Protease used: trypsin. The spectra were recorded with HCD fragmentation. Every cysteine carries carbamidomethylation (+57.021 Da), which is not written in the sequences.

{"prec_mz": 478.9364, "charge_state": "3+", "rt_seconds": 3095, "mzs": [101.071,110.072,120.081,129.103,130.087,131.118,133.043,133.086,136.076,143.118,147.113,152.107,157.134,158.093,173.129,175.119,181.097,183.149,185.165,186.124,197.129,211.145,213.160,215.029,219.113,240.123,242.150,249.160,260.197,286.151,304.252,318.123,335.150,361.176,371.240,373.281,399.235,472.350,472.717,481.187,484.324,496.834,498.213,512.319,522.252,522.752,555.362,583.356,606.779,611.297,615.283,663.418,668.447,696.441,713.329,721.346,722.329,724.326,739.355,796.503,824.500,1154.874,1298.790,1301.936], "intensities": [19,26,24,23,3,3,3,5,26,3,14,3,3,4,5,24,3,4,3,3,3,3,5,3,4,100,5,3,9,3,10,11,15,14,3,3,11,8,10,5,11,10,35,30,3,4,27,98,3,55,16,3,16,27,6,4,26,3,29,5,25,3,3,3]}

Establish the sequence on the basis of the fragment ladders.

Precursor record: m/z 478.9364 | charge 3+ | neutral mass 1433.787 Da.

From the C-terminus, the y series, with water plus one proton (19.018) as its origin:
y1 175.119: +156.101 = R
y2 335.150: +160.031 = C(+57.02)
y3 498.213: +163.063 = Y
y4 611.297: +113.084 = L/I
y5 739.355: +128.058 = Q
How far from the last y ion to MH+? 695.44 = a gap, not read here

With a proton (1.007) as the starting point, the b ladder from the N-terminus reads:
b2 286.151: +285.144 = possibly E + R, or V + W
b3 399.235: +113.084 = L/I
b4 512.319: +113.084 = L/I
b5 583.356: +71.037 = A
b6 696.441: +113.085 = L/I
b7 824.500: +128.059 = Q

The steps fix [285.144]LLALQLYCR, where a mass stands for residues that they leave open. Any L could be I.

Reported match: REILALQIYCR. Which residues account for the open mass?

RE accounts for the 285.144 gap (calc. 285.144).
The whole peptide comes to 1433.781 Da, against 1433.787 measured.

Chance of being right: 0.99
What each peak is:
mz,ion
583.356,b5
611.297,y4
498.213,y3
512.319,b4
739.355,y5
696.441,b6
555.362,a5
136.076,Imm-Y
722.329,y5-NH3
824.500,b7
175.119,y1
101.071,Imm-Q
668.447,a6
335.150,y2
318.123,y2-NH3
399.235,b3
484.324,a4
796.503,a7
242.150,int(LQ)
481.187,y3-NH3
158.093,y1-NH3
286.151,b2
133.043,Imm-C(cam)
371.240,a3